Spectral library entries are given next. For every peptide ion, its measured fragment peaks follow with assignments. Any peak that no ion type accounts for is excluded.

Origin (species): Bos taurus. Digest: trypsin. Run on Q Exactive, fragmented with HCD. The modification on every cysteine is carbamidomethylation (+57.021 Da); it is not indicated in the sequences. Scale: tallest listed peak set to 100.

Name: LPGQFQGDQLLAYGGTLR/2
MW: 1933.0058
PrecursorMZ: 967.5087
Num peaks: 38
175.119 14 y1
183.149 22 a2
186.086 8 internal GQ
211.144 10 b2
283.140 39 internal PGQ
368.229 7 a4
389.248 6 y3
396.226 17 b4
430.210 16 internal PGQF
446.270 10 y4
503.293 44 y5
515.297 14 a5
543.292 18 b5
558.268 9 internal PGQFQ
654.327 6 b6-NH3
666.355 41 y6
671.353 15 b6
737.394 54 y7
825.409 6 y15-NH3++
843.404 19 b8
850.469 40 y8
902.461 13 y17-NH3++
910.969 77 y17++
911.470 100 y17++ M+1
958.521 32 parent-H2O++
959.013 49 parent-NH3++
963.570 16 y9
971.473 7 b9
1084.545 12 b10
1091.630 29 y10
1197.621 6 b11
1206.657 14 y11
1263.668 65 y12
1374.718 12 y13-NH3
1391.720 47 y13
1538.801 37 y14
1723.891 20 y16
1724.902 24 y16 M+1
Estimated confidence: 99%

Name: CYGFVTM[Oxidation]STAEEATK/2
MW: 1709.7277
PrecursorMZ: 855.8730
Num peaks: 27
147.111 18 y1
183.111 7 internal VT-H2O
201.122 10 internal VT
205.096 9 internal GF
248.159 8 y2
296.106 98 a2
319.197 7 y3
324.101 48 b2
381.123 100 b3
448.238 18 y4
500.194 38 a4
528.191 29 b4
577.277 13 y5
599.259 15 a5
627.257 14 b5
648.310 12 y6
728.296 10 b6
836.402 30 y8
846.863 14 parent-H2O++
919.431 13 y9-CH4SO
983.419 21 y9
1020.484 37 y10-CH4SO
1084.482 82 y10
1183.560 52 y11
1330.611 11 y12
1369.622 15 y13-H2O
1387.646 40 y13
Estimated confidence: 99%

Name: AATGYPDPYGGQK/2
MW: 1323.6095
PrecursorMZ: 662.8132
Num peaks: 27
143.082 6 b2
147.113 8 y1
226.118 3 b3-H2O
244.129 5 b3
275.172 4 y2
283.141 13 b4-H2O
301.151 5 b4
304.128 4 internal TGY-H2O
322.139 6 internal TGY
332.195 3 y3
375.168 4 internal PYGG
389.216 6 y4
393.179 7 internal ATGY
419.194 8 internal TGYP
431.209 17 y8++
436.220 14 a5
446.204 11 b5-H2O
464.212 6 b5
512.741 3 y9++
582.770 3 y11-H2O++
649.332 58 y6
653.808 4 parent-H2O++
764.364 5 y7
843.400 3 y8-H2O
861.410 100 y8
1024.475 8 y9
1081.505 11 y10
Estimated confidence: 99%